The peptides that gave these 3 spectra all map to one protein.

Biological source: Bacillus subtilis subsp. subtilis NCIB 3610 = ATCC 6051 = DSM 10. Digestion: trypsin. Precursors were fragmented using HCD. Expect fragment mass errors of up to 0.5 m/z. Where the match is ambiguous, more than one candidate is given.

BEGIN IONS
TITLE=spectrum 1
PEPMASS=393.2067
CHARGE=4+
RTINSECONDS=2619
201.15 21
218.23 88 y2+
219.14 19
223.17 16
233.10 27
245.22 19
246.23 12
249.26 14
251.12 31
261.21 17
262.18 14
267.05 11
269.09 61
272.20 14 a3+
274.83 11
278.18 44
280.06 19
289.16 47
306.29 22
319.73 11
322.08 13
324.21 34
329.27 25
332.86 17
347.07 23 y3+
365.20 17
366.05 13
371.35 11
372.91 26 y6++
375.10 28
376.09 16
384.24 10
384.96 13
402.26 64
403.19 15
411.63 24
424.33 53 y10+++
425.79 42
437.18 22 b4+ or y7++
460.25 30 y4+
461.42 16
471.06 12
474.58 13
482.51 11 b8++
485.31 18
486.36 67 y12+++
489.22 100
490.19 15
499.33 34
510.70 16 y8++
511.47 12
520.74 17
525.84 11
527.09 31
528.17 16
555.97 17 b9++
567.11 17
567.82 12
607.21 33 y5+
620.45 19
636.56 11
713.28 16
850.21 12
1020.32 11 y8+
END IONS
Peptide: LGEHLFEHFIEAK
Estimated probability: 99%

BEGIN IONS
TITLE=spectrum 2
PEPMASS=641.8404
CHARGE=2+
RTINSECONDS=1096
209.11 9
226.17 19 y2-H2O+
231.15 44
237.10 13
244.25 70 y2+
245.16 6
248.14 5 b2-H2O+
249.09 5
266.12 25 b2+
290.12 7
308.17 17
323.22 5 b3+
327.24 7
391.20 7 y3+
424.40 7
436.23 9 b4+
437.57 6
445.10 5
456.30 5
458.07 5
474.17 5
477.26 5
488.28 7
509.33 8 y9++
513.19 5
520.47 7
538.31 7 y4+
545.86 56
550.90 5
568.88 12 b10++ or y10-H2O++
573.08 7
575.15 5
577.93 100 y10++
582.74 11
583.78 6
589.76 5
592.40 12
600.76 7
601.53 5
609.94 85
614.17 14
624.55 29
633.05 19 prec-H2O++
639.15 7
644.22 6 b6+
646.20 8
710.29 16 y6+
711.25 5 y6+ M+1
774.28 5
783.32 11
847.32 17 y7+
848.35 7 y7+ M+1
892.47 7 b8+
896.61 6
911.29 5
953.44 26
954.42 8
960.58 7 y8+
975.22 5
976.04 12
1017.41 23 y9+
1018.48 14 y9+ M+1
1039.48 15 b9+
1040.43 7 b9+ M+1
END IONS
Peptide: KHGLHATFM[+15.9949]PK
Estimated probability: 99%

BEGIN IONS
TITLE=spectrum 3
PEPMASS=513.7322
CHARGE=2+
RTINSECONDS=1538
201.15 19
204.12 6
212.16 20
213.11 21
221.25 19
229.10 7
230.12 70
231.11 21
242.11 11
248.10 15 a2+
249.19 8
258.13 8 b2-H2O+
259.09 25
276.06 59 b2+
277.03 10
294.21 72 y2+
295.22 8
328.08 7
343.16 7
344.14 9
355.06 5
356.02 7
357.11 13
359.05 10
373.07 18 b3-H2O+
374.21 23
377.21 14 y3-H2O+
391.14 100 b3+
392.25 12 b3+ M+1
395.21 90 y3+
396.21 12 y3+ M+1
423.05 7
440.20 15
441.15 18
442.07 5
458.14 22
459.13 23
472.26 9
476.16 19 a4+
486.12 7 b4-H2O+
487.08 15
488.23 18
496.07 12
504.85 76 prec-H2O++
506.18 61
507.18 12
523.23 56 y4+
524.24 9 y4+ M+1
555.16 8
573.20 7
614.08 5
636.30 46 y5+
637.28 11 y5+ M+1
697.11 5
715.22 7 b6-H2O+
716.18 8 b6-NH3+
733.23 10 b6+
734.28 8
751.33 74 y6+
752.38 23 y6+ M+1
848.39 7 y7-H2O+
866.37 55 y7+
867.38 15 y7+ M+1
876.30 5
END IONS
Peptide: C[+57.0215]DDIQTFK
Estimated probability: 99%

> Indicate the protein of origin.
Glutamine synthetase (glnA, P12425).

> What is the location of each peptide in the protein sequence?
CDDIQTFK (208-215), KHGLHATFMPK (224-234), LGEHLFEHFIEAK (409-421).

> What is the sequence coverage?
Sequence coverage: 32/444 residues, 7%.